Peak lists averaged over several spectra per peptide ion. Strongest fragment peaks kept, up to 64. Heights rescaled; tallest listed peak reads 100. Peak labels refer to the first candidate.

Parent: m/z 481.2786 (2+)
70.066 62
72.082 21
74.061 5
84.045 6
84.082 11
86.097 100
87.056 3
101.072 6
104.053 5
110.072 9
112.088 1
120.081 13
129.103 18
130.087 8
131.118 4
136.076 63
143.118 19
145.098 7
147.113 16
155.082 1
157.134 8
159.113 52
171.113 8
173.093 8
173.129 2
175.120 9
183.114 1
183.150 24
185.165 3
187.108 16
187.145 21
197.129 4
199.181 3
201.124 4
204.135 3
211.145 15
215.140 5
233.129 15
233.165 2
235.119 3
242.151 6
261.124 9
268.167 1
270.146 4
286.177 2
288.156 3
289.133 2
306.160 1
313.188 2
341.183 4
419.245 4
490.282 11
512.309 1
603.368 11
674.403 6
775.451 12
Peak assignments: {"y1": 175.12, "y2": 306.16, "y3": 419.25, "y4": 490.28, "y5": 603.37, "y6": 674.40, "y7": 775.45, "b2": 187.11, "b3": 288.16, "y2-NH3": 289.13, "b3-H2O": 270.15, "b4-H2O": 341.18, "a2": 159.11, "internal-TAL-H2O": 268.17, "internal-TAL": 286.18, "imm(V)": 72.08, "imm(T)": 74.06, "imm(L/I)": 86.10, "imm(M)": 104.05, "imm(R-NH3)": 112.09}
Rank 1: SVTALALMR (prob. 0.99)
Calculated monoisotopic mass: 960.5426 Da; Matched intensity: 41%; Protein: Glutathione import ATP-binding protein GsiA (gsiA, P75796); Species: Escherichia coli; Order not shown by the fragments: S1-V2

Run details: Material from Escherichia coli was analysed. Precursor fragmentation: HCD.